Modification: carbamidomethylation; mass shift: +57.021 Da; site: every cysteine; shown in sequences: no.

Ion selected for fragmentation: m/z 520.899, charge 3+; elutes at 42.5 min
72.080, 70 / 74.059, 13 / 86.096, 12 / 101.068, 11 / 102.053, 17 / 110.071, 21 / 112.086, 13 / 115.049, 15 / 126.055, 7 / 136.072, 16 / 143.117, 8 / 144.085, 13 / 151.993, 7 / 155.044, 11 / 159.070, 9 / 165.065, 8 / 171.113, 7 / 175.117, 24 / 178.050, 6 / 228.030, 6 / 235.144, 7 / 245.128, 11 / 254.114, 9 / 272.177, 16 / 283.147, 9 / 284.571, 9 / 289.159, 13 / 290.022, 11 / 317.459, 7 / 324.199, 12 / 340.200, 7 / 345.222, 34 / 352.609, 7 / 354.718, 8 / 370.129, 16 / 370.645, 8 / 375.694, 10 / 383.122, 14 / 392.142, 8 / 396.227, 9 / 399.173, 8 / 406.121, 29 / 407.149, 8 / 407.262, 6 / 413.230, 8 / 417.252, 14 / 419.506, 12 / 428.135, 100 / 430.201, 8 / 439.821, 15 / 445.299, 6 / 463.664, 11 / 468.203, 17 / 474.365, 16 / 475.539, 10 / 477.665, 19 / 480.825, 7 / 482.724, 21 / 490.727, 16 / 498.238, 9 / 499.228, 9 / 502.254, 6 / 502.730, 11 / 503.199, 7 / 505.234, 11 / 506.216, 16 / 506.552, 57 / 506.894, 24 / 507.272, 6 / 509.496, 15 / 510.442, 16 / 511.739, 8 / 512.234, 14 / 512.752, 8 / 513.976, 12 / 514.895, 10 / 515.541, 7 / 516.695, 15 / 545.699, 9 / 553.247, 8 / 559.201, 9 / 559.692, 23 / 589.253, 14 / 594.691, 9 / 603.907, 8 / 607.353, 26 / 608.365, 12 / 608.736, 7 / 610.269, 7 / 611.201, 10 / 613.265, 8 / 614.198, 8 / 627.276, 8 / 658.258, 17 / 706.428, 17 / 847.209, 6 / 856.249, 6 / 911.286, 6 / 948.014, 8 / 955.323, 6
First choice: TGENHYDVYVVAR and a calcium ion in place of two protons (+37.947 Da), position not fixed by the fragments
Match probability: 0.90
Protein's organism: Haloferax mediterranei
Peak assignments: y1 at 175.117, y3 at 345.222, y5 at 607.353, y6 at 706.428, y7^2 at 430.201, y8^2 at 511.739, y11^3 at 468.203, b7^2 at 428.135, b8^2 at 477.665, b9^2 at 559.201, b10^2 at 608.736, b11^2 at 658.258, y8-H2O^2 at 502.730, a1 at 74.059, precursor-H2O^3 at 514.895, Imm-V at 72.080, Imm-E at 102.053, Imm-H at 110.071, Imm-R-NH3 at 112.086

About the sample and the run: The sample comes from Haloferax mediterranei ATCC 33500. The sample: strain: R-4 (ATCC 33500); material: membrane fraction (detergent micelles); genotype: wild type; treatment: anaerobic with 50 mM nitrate (denitrifying); time: 6 days anaerobic incubation; medium: 20% salt water with 0.5% yeast extract; extract: Triton X-100 solubilised membrane proteins; method: reversed-phase peptide LC, positive ESI QTOF, Auto MS/MS. Proteins were cut into peptides with trypsin. The technique used to fragment the peptides was CID.